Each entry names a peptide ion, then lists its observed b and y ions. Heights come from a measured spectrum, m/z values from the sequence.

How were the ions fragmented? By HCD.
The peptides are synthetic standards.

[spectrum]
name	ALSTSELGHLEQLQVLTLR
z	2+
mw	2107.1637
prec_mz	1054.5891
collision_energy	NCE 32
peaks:
175.119 ... 239 <y1> / 185.128 ... 134 <b2> / 272.160 ... 59 <b3> / 288.203 ... 83 <y2> / 373.208 ... 35 <b4>
389.251 ... 251 <y3> / 460.240 ... 35 <b5> / 502.335 ... 270 <y4> / 589.283 ... 105 <b6> / 601.403 ... 165 <y5>
675.399 ... 269 <y11++> / 702.367 ... 38 <b7> / 703.909 ... 117 <y12++> / 729.462 ... 244 <y6> / 754.391 ... 38 <b14++>
759.388 ... 63 <b8> / 760.451 ... 185 <y13++> / 824.973 ... 112 <y14++> / 842.546 ... 183 <y7> / 896.447 ... 340 <b9>
919.013 ... 175 <y16++> / 962.529 ... 349 <y17++> / 970.604 ... 350 <y8> / 1009.531 ... 252 <b10> / 1019.071 ... 54 <y18++>
1099.647 ... 849 <y9> / 1138.574 ... 133 <b11> / 1212.731 ... 719 <y10> / 1266.632 ... 119 <b12> / 1349.790 ... 413 <y11>
1379.717 ... 69 <b13> / 1406.811 ... 999 <y12> / 1507.775 ... 66 <b14> / 1519.896 ... 320 <y13> / 1606.844 ... 82 <b15>
1648.938 ... 88 <y14> / 1719.928 ... 37 <b16> / 1735.970 ... 112 <y15> / 1837.018 ... 31 <y16> / 1924.050 ... 37 <y17>

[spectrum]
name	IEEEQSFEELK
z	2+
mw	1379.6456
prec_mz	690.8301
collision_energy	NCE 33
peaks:
147.113 ... 342 <y1> / 243.134 ... 765 <b2> / 260.197 ... 298 <y2> / 372.177 ... 139 <b3> / 501.219 ... 49 <b4>
505.245 ... 40 <y8++> / 518.282 ... 219 <y4> / 665.350 ... 188 <y5> / 752.383 ... 470 <y6> / 880.441 ... 227 <y7>
1009.484 ... 253 <y8> / 1138.526 ... 999 <y9> / 1267.569 ... 263 <y10>

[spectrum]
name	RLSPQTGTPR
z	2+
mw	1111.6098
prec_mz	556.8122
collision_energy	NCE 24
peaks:
175.119 ... 401 <y1> / 270.192 ... 78 <b2> / 272.172 ... 363 <y2> / 357.224 ... 189 <b3> / 421.230 ... 90 <b8++>
531.289 ... 89 <y5> / 582.336 ... 126 <b5> / 756.400 ... 172 <y7> / 841.453 ... 999 <b8> / 843.432 ... 270 <y8>
938.505 ... 120 <b9> / 956.516 ... 863 <y9>

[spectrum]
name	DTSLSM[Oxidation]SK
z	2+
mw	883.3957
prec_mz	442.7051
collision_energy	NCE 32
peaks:
147.113 ... 167 <y1> / 217.082 ... 403 <b2> / 234.145 ... 195 <y2> / 304.114 ... 36 <b3> / 381.180 ... 184 <y3>
468.212 ... 894 <y4> / 581.296 ... 424 <y5> / 668.328 ... 999 <y6> / 769.376 ... 74 <y7>

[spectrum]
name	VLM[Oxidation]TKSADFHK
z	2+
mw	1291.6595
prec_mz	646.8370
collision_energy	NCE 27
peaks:
147.113 ... 484 <y1> / 213.160 ... 348 <b2> / 284.172 ... 128 <y2> / 360.195 ... 369 <b3> / 431.240 ... 896 <y3>
461.243 ... 147 <b4> / 540.761 ... 999 <y9++> / 546.267 ... 98 <y4> / 573.784 ... 524 <b10++> / 597.303 ... 995 <y10++>
617.304 ... 168 <y5> / 704.336 ... 770 <y6> / 832.431 ... 217 <y7> / 862.434 ... 702 <b8> / 933.479 ... 592 <y8>
1009.502 ... 264 <b9> / 1080.514 ... 453 <y9> / 1146.561 ... 194 <b10>

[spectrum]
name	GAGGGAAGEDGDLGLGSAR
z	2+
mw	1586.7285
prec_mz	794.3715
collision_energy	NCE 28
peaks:
129.066 ... 35 <b2> / 175.119 ... 95 <y1> / 186.087 ... 29 <b3> / 243.109 ... 117 <b4> / 246.156 ... 45 <y2>
300.130 ... 95 <b5> / 333.188 ... 50 <y3> / 371.167 ... 293 <b6> / 390.210 ... 314 <y4> / 442.204 ... 215 <b7>
499.226 ... 40 <b8> / 503.294 ... 67 <y5> / 560.315 ... 330 <y6> / 628.269 ... 72 <b9> / 673.399 ... 191 <y7>
730.342 ... 166 <y17++> / 743.295 ... 47 <b10> / 845.448 ... 249 <y9> / 960.474 ... 448 <y10> / 1089.517 ... 231 <y11>
1146.539 ... 999 <y12> / 1198.533 ... 34 <b15> / 1217.576 ... 698 <y13> / 1288.613 ... 94 <y14> / 1345.634 ... 74 <y15>

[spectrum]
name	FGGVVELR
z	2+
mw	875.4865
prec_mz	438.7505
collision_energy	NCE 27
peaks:
175.119 ... 84 <y1> / 205.097 ... 460 <b2> / 258.661 ... 29 <y4++> / 262.119 ... 456 <b3> / 288.203 ... 286 <y2>
308.195 ... 12 <y5++> / 336.706 ... 5 <y6++> / 361.187 ... 110 <b4> / 365.216 ... 4 <y7++> / 417.246 ... 247 <y3>
460.255 ... 11 <b5> / 516.314 ... 919 <y4> / 589.298 ... 3 <b6> / 615.382 ... 125 <y5> / 672.404 ... 659 <y6>
729.425 ... 999 <y7>

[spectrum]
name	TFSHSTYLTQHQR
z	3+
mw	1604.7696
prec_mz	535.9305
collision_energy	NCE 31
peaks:
175.119 ... 361 <y1> / 220.622 ... 183 <y3++> / 249.123 ... 323 <b2> / 303.178 ... 312 <y2> / 335.175 ... 185 <y5++>
336.155 ... 47 <b3> / 391.717 ... 143 <y6++> / 440.236 ... 763 <y3> / 469.224 ... 53 <b8++> / 473.214 ... 85 <b4>
523.773 ... 78 <y8++> / 560.246 ... 77 <b5> / 567.289 ... 353 <y9++> / 568.295 ... 655 <y4> / 635.818 ... 320 <y10++>
652.307 ... 157 <b11++> / 661.294 ... 164 <b6> / 669.343 ... 999 <y5> / 679.334 ... 628 <y11++> / 752.868 ... 74 <y12++>
782.427 ... 313 <y6> / 824.357 ... 308 <b7> / 937.441 ... 147 <b8> / 945.490 ... 174 <y7> / 1046.538 ... 225 <y8>
1133.570 ... 320 <y9> / 1166.548 ... 46 <b10>

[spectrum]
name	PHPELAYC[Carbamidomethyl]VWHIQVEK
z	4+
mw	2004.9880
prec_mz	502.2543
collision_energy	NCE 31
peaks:
147.113 ... 275 <y1> / 231.111 ... 44 <b4++> / 235.119 ... 856 <b2> / 276.155 ... 197 <y2> / 287.653 ... 80 <b5++>
375.224 ... 102 <y3> / 377.216 ... 192 <y6++> / 400.206 ... 28 <y9+++> / 454.561 ... 88 <y10+++> / 461.214 ... 719 <b4>
470.256 ... 374 <y7++> / 503.282 ... 273 <y4> / 519.790 ... 231 <y8++> / 574.298 ... 761 <b5> / 591.299 ... 124 <y14+++>
599.805 ... 999 <y9++> / 616.366 ... 441 <y5> / 645.336 ... 876 <b6> / 681.337 ... 503 <y10++> / 716.856 ... 140 <y11++>
753.425 ... 520 <y6> / 808.399 ... 166 <b7> / 939.505 ... 540 <y7> / 968.429 ... 31 <b8> / 1038.573 ... 190 <y8>
1198.604 ... 42 <y9>

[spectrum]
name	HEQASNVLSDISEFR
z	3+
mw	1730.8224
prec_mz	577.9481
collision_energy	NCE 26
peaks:
175.119 ... 31 <y1> / 233.606 ... 4 <b4++> / 267.109 ... 13 <b2> / 277.122 ... 16 <b5++> / 322.187 ... 79 <y2>
326.177 ... 15 <y5++> / 334.143 ... 38 <b6++> / 383.678 ... 243 <b7++> / 395.167 ... 24 <b3> / 427.206 ... 17 <y7++>
440.220 ... 83 <b8++> / 451.230 ... 75 <y3> / 466.204 ... 61 <b4> / 483.736 ... 81 <b9++> / 483.748 ... 81 <y8++>
538.262 ... 436 <y4> / 541.249 ... 5 <b10++> / 553.237 ... 39 <b5> / 641.307 ... 11 <b12++> / 651.346 ... 224 <y5>
667.279 ... 624 <b6> / 766.348 ... 999 <b7> / 853.405 ... 985 <y7> / 879.432 ... 79 <b8> / 966.489 ... 286 <y8>
1081.491 ... 108 <b10>

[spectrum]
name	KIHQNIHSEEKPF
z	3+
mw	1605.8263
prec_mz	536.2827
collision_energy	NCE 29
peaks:
166.086 ... 11 <y1> / 242.186 ... 129 <b2> / 263.139 ... 869 <y2> / 311.177 ... 40 <b5++> / 367.719 ... 79 <b6++>
368.679 ... 16 <y6++> / 379.245 ... 81 <b3> / 391.234 ... 64 <y3> / 436.248 ... 438 <b7++> / 437.209 ... 230 <y7++>
479.764 ... 119 <b8++> / 493.751 ... 50 <y8++> / 507.304 ... 14 <b4> / 520.277 ... 77 <y4> / 544.286 ... 104 <b9++>
550.772 ... 65 <y9++> / 608.807 ... 251 <b10++> / 614.801 ... 185 <y10++> / 621.347 ... 41 <b5> / 649.319 ... 56 <y5>
672.855 ... 532 <b11++> / 683.331 ... 999 <y11++> / 734.431 ... 145 <b6> / 736.351 ... 339 <y6> / 739.873 ... 344 <y12++>
871.490 ... 30 <b7> / 873.410 ... 102 <y7> / 1087.564 ... 12 <b9> / 1100.537 ... 26 <y9> / 1216.607 ... 37 <b10>

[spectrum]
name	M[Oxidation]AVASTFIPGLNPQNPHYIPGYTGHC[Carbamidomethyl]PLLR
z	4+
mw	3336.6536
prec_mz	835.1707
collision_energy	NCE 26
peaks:
175.119 ... 8 <y1> / 219.080 ... 170 <b2> / 318.148 ... 394 <b3> / 389.185 ... 128 <b4> / 398.218 ... 9 <y6++>
476.217 ... 26 <b5> / 498.340 ... 29 <y4> / 635.822 ... 152 <y11++> / 658.370 ... 16 <y5> / 692.364 ... 33 <y12++>
707.355 ... 72 <y18+++> / 724.333 ... 44 <b7> / 745.369 ... 43 <y19+++> / 802.071 ... 12 <y21+++> / 834.422 ... 999 <y22+++>
837.417 ... 56 <b8> / 842.425 ... 27 <y14++> / 852.451 ... 29 <y7> / 872.116 ... 140 <y23+++> / 890.951 ... 93 <y15++>
947.973 ... 11 <y16++> / 953.499 ... 15 <y8> / 1060.528 ... 224 <y18++> / 1117.550 ... 73 <y19++> / 1174.092 ... 10 <y20++>
1202.603 ... 41 <y21++> / 1243.612 ... 16 <b23++> / 1251.129 ... 707 <y22++> / 1270.636 ... 231 <y11> / 1307.671 ... 14 <y23++>
1383.720 ... 29 <y12> / 1546.783 ... 24 <y13> / 1780.895 ... 13 <y15>

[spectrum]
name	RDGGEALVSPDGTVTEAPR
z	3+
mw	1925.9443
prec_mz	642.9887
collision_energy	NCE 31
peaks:
175.119 ... 40 <y1> / 258.114 ... 15 <b5++> / 272.172 ... 94 <y2> / 293.633 ... 38 <b6++> / 343.209 ... 176 <y3>
350.175 ... 167 <b7++> / 399.709 ... 103 <b8++> / 443.225 ... 128 <b9++> / 472.251 ... 154 <y4> / 515.221 ... 61 <b5>
521.762 ... 771 <y10++> / 565.278 ... 337 <y11++> / 573.299 ... 592 <y5> / 586.258 ... 474 <b6> / 628.299 ... 22 <b13++>
671.354 ... 120 <y13++> / 672.367 ... 294 <y6> / 699.342 ... 999 <b7> / 773.415 ... 113 <y7> / 798.410 ... 679 <b8>
830.437 ... 311 <y8> / 885.442 ... 648 <b9> / 945.464 ... 237 <y9> / 1042.516 ... 628 <y10> / 1129.548 ... 269 <y11>
1154.544 ... 22 <b12> / 1228.617 ... 36 <y12> / 1255.591 ... 36 <b13>